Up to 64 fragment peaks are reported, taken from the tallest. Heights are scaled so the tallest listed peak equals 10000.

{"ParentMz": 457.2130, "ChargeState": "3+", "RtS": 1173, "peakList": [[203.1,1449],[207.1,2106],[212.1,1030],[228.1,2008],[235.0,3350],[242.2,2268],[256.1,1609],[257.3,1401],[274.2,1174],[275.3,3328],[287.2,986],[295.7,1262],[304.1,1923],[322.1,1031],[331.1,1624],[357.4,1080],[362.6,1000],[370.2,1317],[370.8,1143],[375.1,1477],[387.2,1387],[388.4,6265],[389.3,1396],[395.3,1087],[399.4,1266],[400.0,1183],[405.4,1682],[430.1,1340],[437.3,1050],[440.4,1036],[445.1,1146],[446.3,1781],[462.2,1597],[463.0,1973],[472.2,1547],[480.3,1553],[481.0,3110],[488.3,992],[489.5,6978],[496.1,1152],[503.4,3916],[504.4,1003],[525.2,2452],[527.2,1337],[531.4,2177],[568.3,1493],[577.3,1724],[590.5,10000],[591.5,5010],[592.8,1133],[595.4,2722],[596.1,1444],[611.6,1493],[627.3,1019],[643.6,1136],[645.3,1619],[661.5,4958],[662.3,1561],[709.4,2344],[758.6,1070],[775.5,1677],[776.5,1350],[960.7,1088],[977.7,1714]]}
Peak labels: 275.3 [y2]; 322.1 [b3]; 388.4 [y3]; 389.3 [y3 isotope]; 480.3 [b5]; 489.5 [y9^2+]; 503.4 [y4]; 504.4 [y4 isotope]; 525.2 [y10^2+]; 577.3 [b6-H2O]; 590.5 [y5]; 591.5 [y5 isotope]; 595.4 [b6]; 661.5 [y6]; 662.3 [y6 isotope]; 709.4 [b7]; 775.5 [y7]
Possible identities:
  M[+15.9949]SSASDNASDLKK: very strong, 99%
Modifications: oxidation on M1
Elemental formula: C53H92N16O24S
Monoisotopic mass: 1368.6191 Da
Precursor error: -1.4 ppm
Share of listed intensity explained: 45%
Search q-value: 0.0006
Observed mass: 1368.617 Da
Peptide ends: one end was not made by the enzyme

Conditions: Source organism: Arabidopsis thaliana. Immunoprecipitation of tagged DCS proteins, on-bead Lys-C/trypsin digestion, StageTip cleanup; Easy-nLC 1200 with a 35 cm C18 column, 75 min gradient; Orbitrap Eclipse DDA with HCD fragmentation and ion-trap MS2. The sample: genotype: DCS4 overexpression (Flag tag); treatment: immunoprecipitation bait DCS4 (Flag tag). Proteolytic enzyme: trypsin. Precursor fragmentation: HCD. The fragment scans are low resolution (about ±0.5 m/z).